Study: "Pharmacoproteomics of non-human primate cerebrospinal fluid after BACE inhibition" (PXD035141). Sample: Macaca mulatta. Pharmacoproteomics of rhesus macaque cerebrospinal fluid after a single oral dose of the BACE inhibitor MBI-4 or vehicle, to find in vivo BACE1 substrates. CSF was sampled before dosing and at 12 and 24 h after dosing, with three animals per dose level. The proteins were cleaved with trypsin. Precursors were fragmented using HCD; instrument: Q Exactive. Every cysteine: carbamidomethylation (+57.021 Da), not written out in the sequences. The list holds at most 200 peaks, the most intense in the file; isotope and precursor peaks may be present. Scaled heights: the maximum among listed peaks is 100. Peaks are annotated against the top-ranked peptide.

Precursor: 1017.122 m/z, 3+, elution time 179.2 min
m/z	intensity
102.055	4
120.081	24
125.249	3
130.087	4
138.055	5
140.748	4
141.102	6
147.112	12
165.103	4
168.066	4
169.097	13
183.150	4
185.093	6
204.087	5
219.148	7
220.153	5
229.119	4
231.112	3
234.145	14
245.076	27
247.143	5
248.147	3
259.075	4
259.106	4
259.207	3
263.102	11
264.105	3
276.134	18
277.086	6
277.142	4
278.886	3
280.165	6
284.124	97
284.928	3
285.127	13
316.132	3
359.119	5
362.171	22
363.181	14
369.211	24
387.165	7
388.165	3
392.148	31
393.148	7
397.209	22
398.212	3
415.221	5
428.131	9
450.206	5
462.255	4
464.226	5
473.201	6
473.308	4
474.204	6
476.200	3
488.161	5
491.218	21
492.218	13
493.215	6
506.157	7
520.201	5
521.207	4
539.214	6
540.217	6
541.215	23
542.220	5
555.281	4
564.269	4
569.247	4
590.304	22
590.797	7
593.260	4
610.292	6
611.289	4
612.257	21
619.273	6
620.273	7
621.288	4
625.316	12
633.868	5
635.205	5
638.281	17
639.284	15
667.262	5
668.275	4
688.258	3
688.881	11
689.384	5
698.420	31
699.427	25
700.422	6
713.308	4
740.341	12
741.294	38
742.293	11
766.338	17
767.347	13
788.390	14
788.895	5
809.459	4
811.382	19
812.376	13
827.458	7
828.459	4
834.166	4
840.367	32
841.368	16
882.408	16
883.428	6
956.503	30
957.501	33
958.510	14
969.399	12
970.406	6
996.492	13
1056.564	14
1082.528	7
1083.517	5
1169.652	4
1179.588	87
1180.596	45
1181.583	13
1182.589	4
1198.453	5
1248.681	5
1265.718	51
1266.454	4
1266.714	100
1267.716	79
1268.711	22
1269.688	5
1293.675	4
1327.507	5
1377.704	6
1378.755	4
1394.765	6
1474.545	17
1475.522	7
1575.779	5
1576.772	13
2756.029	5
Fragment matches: 147.112 [y1 +K]; 234.145 [y2 +S]; 363.181 [y3 +E]; 462.255 [y4 +V]; 625.316 [y5 +Y]; 740.341 [y6 +D]; 811.382 [y7 +A]; 882.408 [y8 +A]; 1082.528 [y10 +SL]; 1179.588 [y11 +P]; 590.304 [y11++]; 1575.779 [y15]; 788.390 [y15++]; 428.131 [b3 +[Carbamyl]-SHC]; 541.215 [b4 +L]; 612.257 [b5 +A]; 741.294 [b6 +E]; 840.367 [b7 +V]; 969.399 [b8 +E]; 1198.453 [b10 +ND]; 1327.507 [b11 +E]; 1474.545 [b12 +M[Oxidation]]; 130.087 [y1-NH3]; 476.200 [b8-H2O++]; 284.124 [int PAD]; 316.132 [int M[Oxidation]PA]; 359.119 [int END]; 369.211 [int PSLA]; 397.209 [int PADL]; 488.161 [int ENDE]; 102.055 [Imm-E]; 285.127 [int PAD M+1]; 398.212 [int PADL M+1]; 542.220 [b4 M+1]; 742.293 [b6 M+1]; 788.895 [y15++ M+1]; 841.368 [b7 M+1]; 970.406 [b8 M+1]; 1180.596 [y11 M+1]
Likeliest peptide: [Carbamyl]-SHCLAEVENDEM[Oxidation]PADLPSLAADYVESK
Estimated probability: 0.85
PTMs: carbamylation on the N-terminus and oxidation on M12; Monoisotopic mass: 3048.3328 Da; Explained intensity: 39%; Bonds covered: 19 of 26; Order not shown by the fragments: S1-C3, N9-D10, P13-L16, S18-L19